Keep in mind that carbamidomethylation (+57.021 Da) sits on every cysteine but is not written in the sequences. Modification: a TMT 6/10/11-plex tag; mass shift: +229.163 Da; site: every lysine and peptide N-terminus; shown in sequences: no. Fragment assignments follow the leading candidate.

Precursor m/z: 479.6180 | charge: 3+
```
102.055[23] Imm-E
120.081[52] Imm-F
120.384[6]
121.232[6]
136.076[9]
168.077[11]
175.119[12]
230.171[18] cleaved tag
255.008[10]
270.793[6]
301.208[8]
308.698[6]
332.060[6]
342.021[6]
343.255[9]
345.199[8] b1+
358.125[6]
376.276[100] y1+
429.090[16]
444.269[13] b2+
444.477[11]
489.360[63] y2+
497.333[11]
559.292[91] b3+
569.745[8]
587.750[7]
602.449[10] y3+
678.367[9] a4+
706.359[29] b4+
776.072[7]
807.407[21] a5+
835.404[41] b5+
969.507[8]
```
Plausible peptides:
1) DVDFELIK (confidence 0.99)
Mods: only the fixed ones | Precursor mass error: -0.5 ppm | Share of listed intensity explained: 74% | Bond coverage: 7 of 7 | Species: Rattus norvegicus | Neutral mass: 1435.832 Da

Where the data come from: Organism(s): Rattus norvegicus. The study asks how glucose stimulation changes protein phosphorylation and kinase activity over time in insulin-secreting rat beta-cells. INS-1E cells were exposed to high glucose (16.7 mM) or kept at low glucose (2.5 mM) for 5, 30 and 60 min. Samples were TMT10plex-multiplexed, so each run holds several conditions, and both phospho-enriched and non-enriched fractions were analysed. The sample: strain: INS-1E; material: cell lysate; medium: Krebs-Ringer bicarbonate HEPES buffer; multiplexed conditions: high glucose 16.7 mM and low glucose 2.5 mM at 5, 30 and 60 min. Cleaved with trypsin. The data come from LTQ Orbitrap Elite.